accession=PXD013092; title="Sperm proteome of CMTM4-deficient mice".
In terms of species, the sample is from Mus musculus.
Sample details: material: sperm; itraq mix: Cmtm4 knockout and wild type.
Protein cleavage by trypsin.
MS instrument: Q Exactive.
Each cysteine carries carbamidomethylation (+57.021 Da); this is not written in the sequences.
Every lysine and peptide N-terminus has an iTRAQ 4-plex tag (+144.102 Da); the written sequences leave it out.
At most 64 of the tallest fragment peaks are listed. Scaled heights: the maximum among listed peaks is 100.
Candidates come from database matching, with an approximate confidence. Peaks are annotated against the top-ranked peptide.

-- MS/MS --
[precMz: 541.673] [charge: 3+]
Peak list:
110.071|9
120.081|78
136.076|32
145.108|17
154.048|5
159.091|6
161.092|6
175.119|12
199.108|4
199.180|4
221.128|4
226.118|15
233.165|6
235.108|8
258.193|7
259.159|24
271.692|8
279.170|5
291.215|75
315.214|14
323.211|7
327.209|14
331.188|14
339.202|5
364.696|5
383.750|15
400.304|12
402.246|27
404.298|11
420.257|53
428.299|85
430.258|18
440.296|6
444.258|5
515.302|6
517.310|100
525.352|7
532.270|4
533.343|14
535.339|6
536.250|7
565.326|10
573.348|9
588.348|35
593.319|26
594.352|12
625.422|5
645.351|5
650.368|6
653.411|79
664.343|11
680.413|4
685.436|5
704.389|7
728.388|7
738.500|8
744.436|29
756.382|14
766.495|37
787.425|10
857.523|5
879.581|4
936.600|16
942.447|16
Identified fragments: 291.22 [y1+] | 420.26 [y2+] | 517.31 [y3+] | 259.16 [y3++] | 588.35 [y4+] | 744.44 [y6+] | 857.52 [y7+] | 315.21 [b2+] | 428.30 [b3+] | 525.35 [b4+] | 653.41 [b5+] | 766.50 [b6+] | 879.58 [b7+] | 936.60 [b8+] | 402.25 [y2-H2O+] | 400.30 [a3+] | 738.50 [a6+] | 226.12 [internal PQ] | 339.20 [internal IPQ] | 145.11 [cleaved tag]
Proposed peptide: GLIPQLIGVAPEK
Certainty: 0.50
Could also be: GLLPQLLGVAPEK (confidence 0.50)